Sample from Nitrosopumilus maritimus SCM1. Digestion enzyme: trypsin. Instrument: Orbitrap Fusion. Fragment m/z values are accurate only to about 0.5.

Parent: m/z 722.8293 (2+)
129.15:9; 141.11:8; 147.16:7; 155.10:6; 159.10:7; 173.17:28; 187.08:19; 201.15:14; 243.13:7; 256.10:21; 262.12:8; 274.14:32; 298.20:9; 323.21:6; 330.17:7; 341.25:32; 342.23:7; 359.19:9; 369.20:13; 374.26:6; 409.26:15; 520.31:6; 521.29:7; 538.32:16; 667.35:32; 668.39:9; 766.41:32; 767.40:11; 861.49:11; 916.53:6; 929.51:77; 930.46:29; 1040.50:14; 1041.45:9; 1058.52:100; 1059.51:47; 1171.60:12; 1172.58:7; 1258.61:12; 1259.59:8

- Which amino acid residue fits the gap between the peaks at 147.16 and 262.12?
  Taking the difference yields 114.96, in agreement with aspartate (D), residue mass 115.03.

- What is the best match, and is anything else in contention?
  {"ADSIEYVEEFDK": "99%"}

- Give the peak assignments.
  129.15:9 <y1-H2O>; 141.11:8 <?>; 147.16:7 <y1>; 155.10:6 <?>; 159.10:7 <a2>; 173.17:28 <?>; 187.08:19 <b2>; 201.15:14 <?>; 243.13:7 <?>; 256.10:21 <b3-H2O>; 262.12:8 <y2>; 274.14:32 <b3>; 298.20:9 <?>; 323.21:6 <?>; 330.17:7 <?>; 341.25:32 <?>; 342.23:7 <?>; 359.19:9 <a4>; 369.20:13 <b4-H2O>; 374.26:6 <?>; 409.26:15 <y3>; 520.31:6 <y4-H2O>; 521.29:7 <y4-NH3>; 538.32:16 <y4>; 667.35:32 <y5>; 668.39:9 <y5 13C>; 766.41:32 <y6>; 767.40:11 <y6 13C>; 861.49:11 <?>; 916.53:6 <?>; 929.51:77 <y7>; 930.46:29 <y7 13C>; 1040.50:14 <y8-H2O>; 1041.45:9 <?>; 1058.52:100 <y8>; 1059.51:47 <y8 13C>; 1171.60:12 <y9>; 1172.58:7 <y9 13C>; 1258.61:12 <y10>; 1259.59:8 <y10 13C>

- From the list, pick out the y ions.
  y1, y2, y3, y4, y5, y6, y7, y8, y9 and y10.

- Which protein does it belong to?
  Endonuclease GajA/Old nuclease/RecF-like AAA domain-containing protein (Nmar_1398, A9A3N2), residues 256 to 267.

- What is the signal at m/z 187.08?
  m/z 187.08: b2, the first 2 residues (AD), charge 1+.